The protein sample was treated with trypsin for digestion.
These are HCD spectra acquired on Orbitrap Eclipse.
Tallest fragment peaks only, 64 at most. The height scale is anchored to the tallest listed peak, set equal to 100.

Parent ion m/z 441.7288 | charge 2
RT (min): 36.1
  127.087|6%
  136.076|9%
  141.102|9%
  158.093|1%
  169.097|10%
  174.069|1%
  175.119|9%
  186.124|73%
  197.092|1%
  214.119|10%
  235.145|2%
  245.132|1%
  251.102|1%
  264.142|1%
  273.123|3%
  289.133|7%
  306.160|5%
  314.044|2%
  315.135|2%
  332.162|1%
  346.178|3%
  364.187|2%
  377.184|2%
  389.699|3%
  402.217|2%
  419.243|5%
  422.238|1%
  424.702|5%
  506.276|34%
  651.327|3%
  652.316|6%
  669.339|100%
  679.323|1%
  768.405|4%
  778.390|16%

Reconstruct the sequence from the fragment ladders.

The uncharged mass of the precursor at m/z 441.7288 (2+) is 881.443 Da.

Stepping through the y ions from the C-terminus, beginning from water plus a proton (19.018):
y1 175.119: +156.101 = R
y2 306.160: +131.041 = M
y3 419.243: +113.083 = L/I
y4 506.276: +87.033 = S
y5 669.339: +163.063 = Y
y6 768.405: +99.066 = V
From: last y ion; to: whole peptide (MH+); difference: 114.05 = N

In the b series, reading runs from the N-terminus and begins at a proton (1.007):
b2 214.119: +213.112 = possibly G + R, or N + V
b3 377.184: +163.065 = Y

Peptide matched to the spectrum: NVYSLMR, computed mass 881.443 Da. The steps do not tell L from I, so the letters chosen there are not shown by the ladders.

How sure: confident, 99%
Identified fragments: 669.339 -> y5, 186.124 -> a2, 506.276 -> y4, 214.119 -> b2, 175.119 -> y1, 136.076 -> immonium Y, 289.133 -> y2-NH3, 652.316 -> y5-NH3, 419.243 -> y3, 306.160 -> y2, 768.405 -> y6, 346.178 -> internal YSL-H2O, 651.327 -> y5-H2O, 402.217 -> y3-NH3, 364.187 -> internal YSL, 377.184 -> b3, 197.092 -> b2-NH3, 251.102 -> internal YS, 332.162 -> internal SLM, 158.093 -> y1-NH3, 245.132 -> internal LM